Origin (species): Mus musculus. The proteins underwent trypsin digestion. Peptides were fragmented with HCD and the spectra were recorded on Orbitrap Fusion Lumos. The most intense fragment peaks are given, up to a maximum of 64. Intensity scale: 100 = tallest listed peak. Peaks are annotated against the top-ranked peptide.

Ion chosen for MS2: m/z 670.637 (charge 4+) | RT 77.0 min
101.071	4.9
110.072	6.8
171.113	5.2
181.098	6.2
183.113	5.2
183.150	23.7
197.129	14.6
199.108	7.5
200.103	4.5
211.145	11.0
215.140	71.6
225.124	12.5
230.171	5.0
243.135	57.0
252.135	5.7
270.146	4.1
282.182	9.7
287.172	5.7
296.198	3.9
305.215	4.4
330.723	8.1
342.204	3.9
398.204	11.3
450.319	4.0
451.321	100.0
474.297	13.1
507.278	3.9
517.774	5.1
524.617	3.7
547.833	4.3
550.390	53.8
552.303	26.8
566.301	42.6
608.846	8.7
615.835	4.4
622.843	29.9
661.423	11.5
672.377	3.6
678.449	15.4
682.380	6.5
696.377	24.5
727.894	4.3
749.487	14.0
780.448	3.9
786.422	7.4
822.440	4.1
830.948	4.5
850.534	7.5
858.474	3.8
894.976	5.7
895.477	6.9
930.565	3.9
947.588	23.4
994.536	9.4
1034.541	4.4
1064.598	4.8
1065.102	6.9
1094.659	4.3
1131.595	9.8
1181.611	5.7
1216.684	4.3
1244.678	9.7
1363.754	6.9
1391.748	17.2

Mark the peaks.
451.32	y1 +K(+304.21)
550.39	y2 +V
678.45	y3 +Q
749.49	y4 +A
850.53	y5 +T
947.59	y6 +P
474.30	y6 2+
1094.66	y7 +F
547.83	y7 2+
1064.60	y16 2+
243.14	b2 +EL
342.20	b3 +V
661.42	y3-NH3
930.57	y6-NH3
225.12	b2-H2O
727.89	b13-H2O 2+
215.14	a2
171.11	internal-PT-CO
181.10	internal-PT-H2O
183.15	internal-PI-CO
197.13	internal-VP
199.11	internal-PT
200.10	internal-AQ
211.15	internal-PI
252.14	internal-PTA-H2O
270.15	internal-PTA
282.18	internal-PIA
398.20	internal-PTAQ
101.07	imm(Q)
110.07	imm(H)
305.22	tag ion
1065.10	y16 2+ iso1

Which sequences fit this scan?
ELVPIAAQLDREHLFPTAQVK(+304.21), 99%

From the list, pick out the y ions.
y1, y2, y3, y4, y5, y6, y7 and y16.